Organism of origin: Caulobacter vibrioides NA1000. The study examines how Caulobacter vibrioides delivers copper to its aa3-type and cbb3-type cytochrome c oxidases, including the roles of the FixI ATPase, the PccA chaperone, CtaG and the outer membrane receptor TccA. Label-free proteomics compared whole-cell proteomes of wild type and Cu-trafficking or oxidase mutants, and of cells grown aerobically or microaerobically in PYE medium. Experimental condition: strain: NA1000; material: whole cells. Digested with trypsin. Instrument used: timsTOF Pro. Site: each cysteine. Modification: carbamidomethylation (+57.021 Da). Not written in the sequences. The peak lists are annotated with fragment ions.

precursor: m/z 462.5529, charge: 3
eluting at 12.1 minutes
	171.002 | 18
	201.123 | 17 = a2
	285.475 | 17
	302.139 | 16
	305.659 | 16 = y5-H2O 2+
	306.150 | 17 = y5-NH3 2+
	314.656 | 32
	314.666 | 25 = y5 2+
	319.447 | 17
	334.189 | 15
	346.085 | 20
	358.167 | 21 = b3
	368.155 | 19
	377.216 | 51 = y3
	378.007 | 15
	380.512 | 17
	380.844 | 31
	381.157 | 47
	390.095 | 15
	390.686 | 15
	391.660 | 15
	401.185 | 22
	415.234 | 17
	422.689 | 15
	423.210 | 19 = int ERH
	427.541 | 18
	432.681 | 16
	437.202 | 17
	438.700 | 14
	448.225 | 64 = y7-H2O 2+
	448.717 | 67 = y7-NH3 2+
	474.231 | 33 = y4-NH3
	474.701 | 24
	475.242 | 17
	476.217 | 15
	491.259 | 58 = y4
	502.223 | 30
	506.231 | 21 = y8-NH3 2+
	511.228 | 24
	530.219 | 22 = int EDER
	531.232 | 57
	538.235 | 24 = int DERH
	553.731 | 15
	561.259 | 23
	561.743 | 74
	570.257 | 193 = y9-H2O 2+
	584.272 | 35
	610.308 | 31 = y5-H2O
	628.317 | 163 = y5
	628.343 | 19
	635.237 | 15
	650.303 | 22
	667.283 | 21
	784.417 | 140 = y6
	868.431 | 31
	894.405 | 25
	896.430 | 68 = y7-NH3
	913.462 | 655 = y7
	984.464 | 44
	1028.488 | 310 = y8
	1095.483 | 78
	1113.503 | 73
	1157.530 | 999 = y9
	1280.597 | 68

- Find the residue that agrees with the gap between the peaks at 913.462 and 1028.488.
  The two peaks differ by 115.026; this matches aspartate (D), residue mass 115.027.

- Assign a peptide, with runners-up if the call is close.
  DIEDERHNTTR
Posterior probability: 99%
Next best: -

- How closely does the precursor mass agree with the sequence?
  Computed m/z 462.5516, giving +2.7 ppm error.

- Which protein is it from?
  prephenate dehydratase (CCNA_03028, A0A0H3CAK0), residues 165 to 175.

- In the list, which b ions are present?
  b3.

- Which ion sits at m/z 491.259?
  What appears at m/z 491.259 is y4, namely the last 4 residues (NTTR), charge 1+.